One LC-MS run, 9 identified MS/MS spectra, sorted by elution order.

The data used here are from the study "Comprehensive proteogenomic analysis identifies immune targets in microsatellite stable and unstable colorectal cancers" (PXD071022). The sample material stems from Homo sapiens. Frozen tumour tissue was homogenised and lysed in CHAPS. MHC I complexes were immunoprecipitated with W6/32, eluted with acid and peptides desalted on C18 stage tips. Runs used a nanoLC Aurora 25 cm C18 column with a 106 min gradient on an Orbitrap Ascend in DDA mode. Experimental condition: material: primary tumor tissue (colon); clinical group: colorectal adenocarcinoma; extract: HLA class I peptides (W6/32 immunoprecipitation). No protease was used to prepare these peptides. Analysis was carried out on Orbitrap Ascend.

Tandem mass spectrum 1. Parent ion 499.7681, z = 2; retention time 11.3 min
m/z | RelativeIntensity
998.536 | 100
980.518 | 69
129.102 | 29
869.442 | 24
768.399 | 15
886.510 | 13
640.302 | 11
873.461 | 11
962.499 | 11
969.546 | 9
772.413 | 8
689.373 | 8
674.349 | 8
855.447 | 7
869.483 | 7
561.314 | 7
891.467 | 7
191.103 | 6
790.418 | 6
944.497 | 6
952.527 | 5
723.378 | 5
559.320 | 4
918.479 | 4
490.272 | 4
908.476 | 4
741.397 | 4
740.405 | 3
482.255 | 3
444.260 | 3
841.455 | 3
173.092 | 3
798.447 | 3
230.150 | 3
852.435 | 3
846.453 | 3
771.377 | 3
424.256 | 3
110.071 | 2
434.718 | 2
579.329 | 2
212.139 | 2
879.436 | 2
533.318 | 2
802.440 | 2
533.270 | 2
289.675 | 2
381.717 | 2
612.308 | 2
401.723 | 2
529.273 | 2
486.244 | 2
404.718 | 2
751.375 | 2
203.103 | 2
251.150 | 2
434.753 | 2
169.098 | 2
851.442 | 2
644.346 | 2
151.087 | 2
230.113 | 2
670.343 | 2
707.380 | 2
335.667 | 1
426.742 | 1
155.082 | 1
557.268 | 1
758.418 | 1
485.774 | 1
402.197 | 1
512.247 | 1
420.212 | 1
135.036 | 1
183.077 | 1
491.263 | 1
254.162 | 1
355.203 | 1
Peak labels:
191.10  y2
420.21  y4
557.27  y5
670.34  y6
798.45  y7
869.48  y8
579.33  b5
707.38  b6
404.72  b7 2+
402.20  y4-H2O
183.08  b2-H2O
424.26  b4-H2O
561.31  b5-H2O
689.37  b6-H2O
790.42  b7-H2O
891.47  b8-H2O
173.09  a2
491.26  parent-NH3 2+
110.07  immonium H
ID: EAKLHQTTA (high)
Modified residues: none
Elemental formula: C42H71N13O15
Calculated mass: 997.5193 Da
Protein's organism: Homo sapiens
Stretches of unproven order: T8-A9

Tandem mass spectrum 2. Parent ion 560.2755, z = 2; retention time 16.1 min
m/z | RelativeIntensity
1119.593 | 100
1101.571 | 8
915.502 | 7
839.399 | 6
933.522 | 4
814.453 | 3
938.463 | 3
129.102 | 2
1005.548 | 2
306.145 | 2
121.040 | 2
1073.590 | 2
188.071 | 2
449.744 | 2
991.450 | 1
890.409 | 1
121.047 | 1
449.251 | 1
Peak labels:
890.41  y7
991.45  y8
839.40  b7
938.46  b8
ID: KTSQQEHVY (high)
Modified residues: none
Elemental formula: C48H74N14O17
Calculated mass: 1118.5356 Da
Protein's organism: Homo sapiens
Stretches of unproven order: S3-H7

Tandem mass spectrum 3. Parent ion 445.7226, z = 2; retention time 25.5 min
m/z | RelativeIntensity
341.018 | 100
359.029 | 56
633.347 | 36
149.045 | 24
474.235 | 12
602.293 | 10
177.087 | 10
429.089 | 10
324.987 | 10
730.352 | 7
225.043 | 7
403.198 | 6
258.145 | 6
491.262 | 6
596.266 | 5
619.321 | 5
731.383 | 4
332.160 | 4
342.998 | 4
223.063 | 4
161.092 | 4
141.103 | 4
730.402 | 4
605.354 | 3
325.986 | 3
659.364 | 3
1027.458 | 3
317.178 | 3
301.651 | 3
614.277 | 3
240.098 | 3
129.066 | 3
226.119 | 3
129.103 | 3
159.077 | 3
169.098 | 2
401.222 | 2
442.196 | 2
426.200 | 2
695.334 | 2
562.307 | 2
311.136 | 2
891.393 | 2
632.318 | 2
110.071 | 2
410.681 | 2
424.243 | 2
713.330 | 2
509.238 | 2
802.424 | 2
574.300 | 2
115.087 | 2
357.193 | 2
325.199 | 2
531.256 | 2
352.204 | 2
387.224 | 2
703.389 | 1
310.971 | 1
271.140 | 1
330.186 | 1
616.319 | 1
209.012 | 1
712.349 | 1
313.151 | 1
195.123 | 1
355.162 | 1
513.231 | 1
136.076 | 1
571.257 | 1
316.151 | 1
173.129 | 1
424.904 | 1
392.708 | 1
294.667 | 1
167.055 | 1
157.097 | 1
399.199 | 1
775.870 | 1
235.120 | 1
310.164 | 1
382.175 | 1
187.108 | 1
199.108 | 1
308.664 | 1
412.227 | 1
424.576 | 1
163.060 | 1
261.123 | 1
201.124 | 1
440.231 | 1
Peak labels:
161.09  y2
169.10  b2
332.16  b3
403.20  b4
474.24  b5
602.29  b6
730.35  b7
271.14  y3-H2O
399.20  y4-H2O
713.33  b7-NH3
141.10  a2
574.30  a6
136.08  immonium Y
ID: APYAAQQAA (high)
Modified residues: none
Elemental formula: C39H59N11O13
Calculated mass: 889.4294 Da
Protein's organism: Homo sapiens
Stretches of unproven order: A1-P2

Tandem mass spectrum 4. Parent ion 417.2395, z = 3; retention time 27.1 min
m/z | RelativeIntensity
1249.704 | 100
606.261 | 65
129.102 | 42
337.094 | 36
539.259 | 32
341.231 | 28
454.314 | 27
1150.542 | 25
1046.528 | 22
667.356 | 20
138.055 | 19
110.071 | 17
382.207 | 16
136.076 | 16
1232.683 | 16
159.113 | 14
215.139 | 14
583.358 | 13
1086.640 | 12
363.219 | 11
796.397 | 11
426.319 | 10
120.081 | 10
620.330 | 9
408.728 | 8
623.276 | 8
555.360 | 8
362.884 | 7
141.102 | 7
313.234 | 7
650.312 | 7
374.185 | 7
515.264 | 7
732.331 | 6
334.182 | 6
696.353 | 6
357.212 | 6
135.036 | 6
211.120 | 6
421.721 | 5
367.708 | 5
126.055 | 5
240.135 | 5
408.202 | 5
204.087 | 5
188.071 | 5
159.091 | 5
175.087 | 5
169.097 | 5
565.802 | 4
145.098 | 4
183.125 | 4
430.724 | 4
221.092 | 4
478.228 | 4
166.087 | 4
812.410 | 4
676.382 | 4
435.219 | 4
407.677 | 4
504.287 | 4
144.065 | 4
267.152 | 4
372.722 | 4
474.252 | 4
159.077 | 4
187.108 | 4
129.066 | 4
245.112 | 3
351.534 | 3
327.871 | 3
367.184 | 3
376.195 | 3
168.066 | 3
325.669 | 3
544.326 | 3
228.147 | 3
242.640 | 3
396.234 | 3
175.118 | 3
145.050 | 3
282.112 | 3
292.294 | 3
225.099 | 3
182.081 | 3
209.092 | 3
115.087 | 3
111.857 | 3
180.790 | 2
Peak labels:
182.08  y1
539.26  y4
667.36  y5
334.18  y5 2+
796.40  y6
228.15  b2
341.23  b3
454.31  b4
583.36  b5
325.67  y5-NH3 2+
211.12  b2-NH3
313.23  a3
426.32  a4
555.36  a5
1249.70  parent
136.08  immonium Y
ID: RALLEKNRSY (very high)
Modified residues: none
Elemental formula: C54H92N18O16
Calculated mass: 1248.6939 Da
Protein's organism: Homo sapiens
Stretches of unproven order: R1-A2, N7-S9

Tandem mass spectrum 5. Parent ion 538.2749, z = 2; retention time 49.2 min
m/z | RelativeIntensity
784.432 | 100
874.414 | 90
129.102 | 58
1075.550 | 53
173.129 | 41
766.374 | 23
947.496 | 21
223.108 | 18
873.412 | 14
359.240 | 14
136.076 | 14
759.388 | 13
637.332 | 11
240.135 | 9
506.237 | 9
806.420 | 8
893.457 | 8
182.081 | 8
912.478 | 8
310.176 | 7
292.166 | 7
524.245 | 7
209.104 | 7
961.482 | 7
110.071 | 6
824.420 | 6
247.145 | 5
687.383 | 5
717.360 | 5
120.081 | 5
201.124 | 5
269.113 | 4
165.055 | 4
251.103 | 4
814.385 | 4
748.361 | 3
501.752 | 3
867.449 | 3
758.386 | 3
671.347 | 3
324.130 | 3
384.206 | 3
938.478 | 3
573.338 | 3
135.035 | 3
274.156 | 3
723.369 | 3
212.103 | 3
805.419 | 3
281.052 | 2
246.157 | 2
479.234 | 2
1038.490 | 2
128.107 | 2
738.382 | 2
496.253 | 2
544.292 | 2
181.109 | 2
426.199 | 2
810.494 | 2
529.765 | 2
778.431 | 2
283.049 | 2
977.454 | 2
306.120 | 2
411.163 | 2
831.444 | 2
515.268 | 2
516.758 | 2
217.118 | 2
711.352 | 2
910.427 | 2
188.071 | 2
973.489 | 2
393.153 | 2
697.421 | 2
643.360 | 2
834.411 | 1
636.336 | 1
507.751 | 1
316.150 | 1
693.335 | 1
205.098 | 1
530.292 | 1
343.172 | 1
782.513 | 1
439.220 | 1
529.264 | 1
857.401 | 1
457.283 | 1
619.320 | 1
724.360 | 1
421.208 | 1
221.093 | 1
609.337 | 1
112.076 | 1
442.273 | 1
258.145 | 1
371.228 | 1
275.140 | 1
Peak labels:
182.08  y1
310.18  y2
439.22  y3
867.45  y7
938.48  y8
209.10  b2
324.13  b3
411.16  b4
524.25  b5
637.33  b6
766.37  b7
421.21  y3-H2O
306.12  b3-H2O
393.15  b4-H2O
506.24  b5-H2O
619.32  b6-H2O
748.36  b7-H2O
181.11  a2
496.25  a5
609.34  a6
738.38  a7
529.77  parent-NH3 2+
1075.55  parent
110.07  immonium H
136.08  immonium Y
ID: HADSILEKY (very high)
Modified residues: none
Elemental formula: C48H74N12O16
Calculated mass: 1074.5346 Da
Protein's organism: Homo sapiens
Stretches of unproven order: none
Likely interfering peptide: KYPNVDARL, 2+, precursor 538.30. Ions: b2 292.17, y3 359.24, y5 573.34, y6 687.38, b6 717.36, y7 784.43, y8 947.50

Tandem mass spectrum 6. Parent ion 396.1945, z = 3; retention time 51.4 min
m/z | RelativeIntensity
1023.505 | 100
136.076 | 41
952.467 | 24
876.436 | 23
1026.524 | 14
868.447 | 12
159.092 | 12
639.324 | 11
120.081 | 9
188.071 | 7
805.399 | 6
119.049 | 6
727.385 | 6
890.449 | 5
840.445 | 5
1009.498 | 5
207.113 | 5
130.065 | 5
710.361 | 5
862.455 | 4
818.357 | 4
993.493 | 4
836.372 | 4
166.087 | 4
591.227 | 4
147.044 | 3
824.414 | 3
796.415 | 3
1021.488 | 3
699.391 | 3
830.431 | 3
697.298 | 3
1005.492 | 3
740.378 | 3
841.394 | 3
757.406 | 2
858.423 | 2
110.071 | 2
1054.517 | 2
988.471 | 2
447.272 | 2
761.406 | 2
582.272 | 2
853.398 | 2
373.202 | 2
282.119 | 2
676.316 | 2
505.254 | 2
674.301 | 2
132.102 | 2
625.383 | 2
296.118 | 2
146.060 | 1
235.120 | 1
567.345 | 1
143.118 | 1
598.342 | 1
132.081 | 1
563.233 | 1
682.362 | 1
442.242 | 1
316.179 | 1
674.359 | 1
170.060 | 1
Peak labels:
166.09  y1
582.27  y4
697.30  y5
853.40  y6
952.47  y7
1023.51  y8
761.41  b6
890.45  b7
1021.49  b8
836.37  y6-NH3
1005.49  y8-H2O
207.11  a2
862.46  a7
993.49  a8
442.24  internal-AVRD
120.08  immonium F
136.08  immonium Y
ID: YAVRDREMF (very high)
Modified residues: none
Elemental formula: C52H79N15O15S
Calculated mass: 1185.5601 Da
Stretches of unproven order: none

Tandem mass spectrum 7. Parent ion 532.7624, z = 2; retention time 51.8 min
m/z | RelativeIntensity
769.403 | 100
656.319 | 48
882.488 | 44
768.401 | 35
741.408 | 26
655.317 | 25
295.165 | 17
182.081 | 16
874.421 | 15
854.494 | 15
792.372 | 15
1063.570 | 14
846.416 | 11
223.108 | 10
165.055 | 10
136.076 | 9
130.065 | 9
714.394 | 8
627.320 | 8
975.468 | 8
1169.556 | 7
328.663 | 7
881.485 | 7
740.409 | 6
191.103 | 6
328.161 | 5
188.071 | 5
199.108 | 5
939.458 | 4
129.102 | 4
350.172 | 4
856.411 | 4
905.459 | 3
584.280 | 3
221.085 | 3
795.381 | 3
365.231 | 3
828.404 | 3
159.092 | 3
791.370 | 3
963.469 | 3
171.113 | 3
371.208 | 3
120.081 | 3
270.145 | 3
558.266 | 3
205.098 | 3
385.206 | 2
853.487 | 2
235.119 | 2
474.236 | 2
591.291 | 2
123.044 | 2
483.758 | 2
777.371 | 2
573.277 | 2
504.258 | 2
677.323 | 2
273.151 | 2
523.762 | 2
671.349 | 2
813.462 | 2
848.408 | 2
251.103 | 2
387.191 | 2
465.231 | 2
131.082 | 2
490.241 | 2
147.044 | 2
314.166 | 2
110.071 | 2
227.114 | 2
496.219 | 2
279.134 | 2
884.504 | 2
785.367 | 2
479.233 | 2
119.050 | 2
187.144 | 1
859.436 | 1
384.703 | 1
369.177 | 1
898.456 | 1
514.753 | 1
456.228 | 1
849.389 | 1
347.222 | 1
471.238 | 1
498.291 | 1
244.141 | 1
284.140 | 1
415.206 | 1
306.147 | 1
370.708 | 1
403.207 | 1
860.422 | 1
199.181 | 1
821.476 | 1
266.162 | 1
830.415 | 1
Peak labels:
191.10  y2
474.24  y4
795.38  y7
963.47  y9
199.11  b2
270.15  b3
504.26  b5
591.29  b6
874.42  b8
975.47  b9
456.23  y4-H2O
777.37  y7-H2O
848.41  y8-H2O
573.28  b6-H2O
856.41  b8-H2O
479.23  b9-H2O 2+
171.11  a2
523.76  parent-H2O 2+
110.07  immonium H
159.09  immonium W
ID: TPAPHSPWTA (high)
Modified residues: none
Elemental formula: C49H69N13O14
Calculated mass: 1063.5087 Da
Protein's organism: Homo sapiens
Stretches of unproven order: P4-H5, P7-W8
Likely interfering peptide: SRPENAIIY, 2+, precursor 531.78. Ions: y1 182.08, b2 244.14, y2 295.17, b5 584.28, b6 655.32, b7 768.40, b8 881.49

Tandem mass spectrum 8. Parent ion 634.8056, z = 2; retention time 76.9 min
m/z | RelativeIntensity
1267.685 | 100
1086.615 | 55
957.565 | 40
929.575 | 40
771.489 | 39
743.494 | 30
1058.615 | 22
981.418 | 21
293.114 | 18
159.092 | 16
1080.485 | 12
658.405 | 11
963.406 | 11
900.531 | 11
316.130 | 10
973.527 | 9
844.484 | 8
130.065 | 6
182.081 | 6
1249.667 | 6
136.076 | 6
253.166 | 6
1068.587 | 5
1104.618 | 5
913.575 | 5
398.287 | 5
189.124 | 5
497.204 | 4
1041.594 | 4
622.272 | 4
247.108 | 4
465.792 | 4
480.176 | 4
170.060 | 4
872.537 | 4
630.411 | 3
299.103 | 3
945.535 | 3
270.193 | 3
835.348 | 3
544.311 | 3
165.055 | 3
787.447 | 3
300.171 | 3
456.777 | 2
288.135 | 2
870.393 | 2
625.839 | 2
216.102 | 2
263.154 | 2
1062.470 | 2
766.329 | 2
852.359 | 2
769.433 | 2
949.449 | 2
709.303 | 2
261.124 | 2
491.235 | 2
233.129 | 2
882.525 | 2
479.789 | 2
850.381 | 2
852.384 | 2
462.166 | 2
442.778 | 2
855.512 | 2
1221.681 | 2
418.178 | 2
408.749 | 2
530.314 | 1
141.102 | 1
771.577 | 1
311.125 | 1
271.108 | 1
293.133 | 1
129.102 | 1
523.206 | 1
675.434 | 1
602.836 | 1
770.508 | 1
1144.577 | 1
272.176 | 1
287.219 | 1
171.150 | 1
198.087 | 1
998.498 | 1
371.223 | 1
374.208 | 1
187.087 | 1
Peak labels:
189.12  y2
523.21  b4
622.27  b5
709.30  b6
766.33  b7
981.42  b9
1080.49  b10
835.35  b8-H2O
963.41  b9-H2O
1062.47  b10-H2O
136.08  immonium Y
ID: MPMYVSGSQVVA (high)
Modified residues: none
Elemental formula: C55H89N13O17S2
Calculated mass: 1267.5941 Da
Protein's organism: Homo sapiens
Stretches of unproven order: M1-Y4, S8-Q9, V11-A12

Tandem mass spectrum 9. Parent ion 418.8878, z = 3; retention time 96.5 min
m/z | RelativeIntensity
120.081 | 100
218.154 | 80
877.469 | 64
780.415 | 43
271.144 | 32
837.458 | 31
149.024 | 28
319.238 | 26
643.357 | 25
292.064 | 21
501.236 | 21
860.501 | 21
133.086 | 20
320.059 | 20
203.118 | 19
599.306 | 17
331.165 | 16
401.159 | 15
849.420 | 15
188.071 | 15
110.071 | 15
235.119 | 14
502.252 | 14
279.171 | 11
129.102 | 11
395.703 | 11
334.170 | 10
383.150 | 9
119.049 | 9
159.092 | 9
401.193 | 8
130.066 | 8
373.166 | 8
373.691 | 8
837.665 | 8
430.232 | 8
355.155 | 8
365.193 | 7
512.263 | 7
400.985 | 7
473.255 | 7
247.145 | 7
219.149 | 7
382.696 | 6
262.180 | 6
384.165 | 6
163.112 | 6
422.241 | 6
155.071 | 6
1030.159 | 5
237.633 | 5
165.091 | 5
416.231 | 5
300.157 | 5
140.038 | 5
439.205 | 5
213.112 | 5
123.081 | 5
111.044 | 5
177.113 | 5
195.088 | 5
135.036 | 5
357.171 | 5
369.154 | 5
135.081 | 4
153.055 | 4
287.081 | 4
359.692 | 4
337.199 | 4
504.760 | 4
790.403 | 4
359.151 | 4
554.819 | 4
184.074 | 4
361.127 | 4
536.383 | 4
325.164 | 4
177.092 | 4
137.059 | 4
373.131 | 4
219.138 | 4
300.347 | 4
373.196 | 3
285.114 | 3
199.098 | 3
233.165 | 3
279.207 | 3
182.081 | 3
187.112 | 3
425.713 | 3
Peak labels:
279.17  y2
416.23  y3
473.26  y4
643.36  y6
780.42  y7
877.47  y8
504.76  y9 2+
247.15  b2
382.70  b7-H2O 2+
219.15  a2
365.19  internal-HGLG
599.31  internal-PHGLGH
110.07  immonium H
120.08  immonium F
ID: VFMPHGLGHFL (very high)
Modified residues: none
Elemental formula: C61H87N15O12S
Calculated mass: 1253.6379 Da
Protein's organism: Homo sapiens
Stretches of unproven order: V1-F2, G6-L7, F10-L11